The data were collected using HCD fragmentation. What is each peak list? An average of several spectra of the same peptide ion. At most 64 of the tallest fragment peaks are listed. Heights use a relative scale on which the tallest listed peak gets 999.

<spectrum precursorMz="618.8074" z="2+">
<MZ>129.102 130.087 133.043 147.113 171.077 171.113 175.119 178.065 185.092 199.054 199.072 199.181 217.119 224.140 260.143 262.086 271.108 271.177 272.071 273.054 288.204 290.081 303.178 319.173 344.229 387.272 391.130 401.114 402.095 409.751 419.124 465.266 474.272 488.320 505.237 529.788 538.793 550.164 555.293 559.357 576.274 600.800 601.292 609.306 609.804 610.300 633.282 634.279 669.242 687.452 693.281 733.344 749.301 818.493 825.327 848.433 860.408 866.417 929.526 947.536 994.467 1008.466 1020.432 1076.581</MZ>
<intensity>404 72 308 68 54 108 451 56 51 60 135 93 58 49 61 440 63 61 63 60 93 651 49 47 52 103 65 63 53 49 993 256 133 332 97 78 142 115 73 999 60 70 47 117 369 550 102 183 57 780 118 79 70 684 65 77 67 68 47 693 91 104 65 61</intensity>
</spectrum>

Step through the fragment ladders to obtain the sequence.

The 2+ precursor ion, m/z 618.8074, has neutral mass 1235.600 Da.

y ladder as read from the C-terminus, with water plus a proton (19.018) as the base:
y1 175.119: +156.101 = R
y2 288.204: +113.085 = L/I
y3 387.272: +99.068 = V
y4 488.320: +101.048 = T
y5 559.357: +71.037 = A
y6 687.452: +128.095 = K
y7 818.493: +131.041 = M
y8 947.536: +129.043 = E
y9 1076.581: +129.045 = E
End of the y ladder to MH+: 160.03 = possibly C + G (order not shown)

Start at 1.007 (a proton) and follow the b series from the N-terminus:
b2 290.081: +289.074 = possibly C + W (order not shown)
b3 419.124: +129.043 = E
b4 550.164: +131.040 = M
b6 749.301: +199.137 = possibly A + K (order not shown)

Reading, N- to C-terminus: <160.03>EEMKATVLR (unresolved stretches are given as masses). Mass does not tell L from I, so L stands for either.

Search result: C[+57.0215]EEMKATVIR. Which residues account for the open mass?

C[+57.0215] weighs 160.031, for the gap of 160.03.
The peptide's calculated mass is 1235.600 Da.

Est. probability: 99%
Peaks accounted for:
m/z 133.043: a1
m/z 175.119: y1
m/z 260.143: MK internal
m/z 262.086: a2
m/z 271.177: y2-NH3
m/z 272.071: b2-H2O
m/z 288.204: y2
m/z 290.081: b2
m/z 344.229: y6++
m/z 387.272: y3
m/z 391.130: a3
m/z 401.114: b3-H2O
m/z 409.751: y7++
m/z 419.124: b3
m/z 465.266: y8-H2O++
m/z 474.272: y8++
m/z 488.320: y4
m/z 529.788: y9-H2O++
m/z 538.793: y9++
m/z 550.164: b4
m/z 559.357: y5
m/z 609.804: parent-H2O++
m/z 610.300: parent-NH3++
m/z 687.452: y6
m/z 749.301: b6
m/z 818.493: y7
m/z 929.526: y8-H2O
m/z 947.536: y8
m/z 1076.581: y9